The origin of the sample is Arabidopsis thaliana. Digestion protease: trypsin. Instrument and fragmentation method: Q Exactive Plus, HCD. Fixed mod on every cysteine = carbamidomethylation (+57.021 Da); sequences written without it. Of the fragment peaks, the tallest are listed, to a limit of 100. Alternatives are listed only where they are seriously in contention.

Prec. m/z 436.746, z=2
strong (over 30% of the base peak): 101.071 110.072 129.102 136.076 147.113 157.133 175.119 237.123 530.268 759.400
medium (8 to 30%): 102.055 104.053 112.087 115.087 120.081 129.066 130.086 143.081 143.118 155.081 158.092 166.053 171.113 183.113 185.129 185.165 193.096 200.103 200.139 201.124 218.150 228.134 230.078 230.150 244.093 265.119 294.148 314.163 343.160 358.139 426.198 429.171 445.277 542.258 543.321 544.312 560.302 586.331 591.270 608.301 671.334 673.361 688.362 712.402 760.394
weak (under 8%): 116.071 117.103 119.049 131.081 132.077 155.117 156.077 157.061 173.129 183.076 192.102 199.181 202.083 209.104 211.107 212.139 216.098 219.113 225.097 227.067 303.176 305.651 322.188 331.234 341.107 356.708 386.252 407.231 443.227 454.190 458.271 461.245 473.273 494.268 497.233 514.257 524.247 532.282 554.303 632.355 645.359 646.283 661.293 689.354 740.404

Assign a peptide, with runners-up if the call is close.
IAQDNIAK, confident

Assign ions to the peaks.
101.071  Imm-Q
129.102  y1-H2O
130.086  y1-NH3
147.113  y1
157.133  a2
185.129  b2
200.139  y2-H2O
201.124  y2-NH3
218.150  y2
331.234  y3
445.277  y4
524.247  b5-H2O
542.258  b5
560.302  y5
671.334  y6-NH3
688.362  y6
759.400  y7

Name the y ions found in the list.
y1, y2, y3, y4, y5, y6 and y7.